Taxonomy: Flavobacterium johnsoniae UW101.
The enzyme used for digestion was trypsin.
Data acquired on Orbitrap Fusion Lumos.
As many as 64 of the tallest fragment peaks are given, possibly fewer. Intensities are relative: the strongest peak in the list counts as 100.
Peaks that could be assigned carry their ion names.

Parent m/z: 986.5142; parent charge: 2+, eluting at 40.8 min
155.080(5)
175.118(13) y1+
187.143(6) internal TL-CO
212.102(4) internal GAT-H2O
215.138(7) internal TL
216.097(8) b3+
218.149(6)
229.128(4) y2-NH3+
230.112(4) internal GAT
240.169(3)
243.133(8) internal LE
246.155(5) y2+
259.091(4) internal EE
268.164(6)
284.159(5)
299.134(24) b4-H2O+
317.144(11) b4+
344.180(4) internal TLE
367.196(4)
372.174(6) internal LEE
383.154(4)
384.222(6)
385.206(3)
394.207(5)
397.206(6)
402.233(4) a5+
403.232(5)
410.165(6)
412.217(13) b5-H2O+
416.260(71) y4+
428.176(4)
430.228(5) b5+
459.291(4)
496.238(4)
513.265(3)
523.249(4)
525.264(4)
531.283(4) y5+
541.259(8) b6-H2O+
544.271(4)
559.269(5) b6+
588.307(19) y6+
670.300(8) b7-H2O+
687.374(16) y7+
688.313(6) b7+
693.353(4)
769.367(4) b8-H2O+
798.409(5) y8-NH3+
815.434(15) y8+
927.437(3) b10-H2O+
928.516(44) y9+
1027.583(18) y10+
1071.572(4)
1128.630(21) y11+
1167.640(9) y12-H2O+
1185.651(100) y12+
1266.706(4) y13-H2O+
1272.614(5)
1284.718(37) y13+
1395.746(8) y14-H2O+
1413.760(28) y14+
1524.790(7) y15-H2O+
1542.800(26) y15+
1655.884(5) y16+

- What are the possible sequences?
  1) SGATLEEVGTVLQVGDGIAR - secure

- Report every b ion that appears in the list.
  b3, b4, b5, b6 and b7.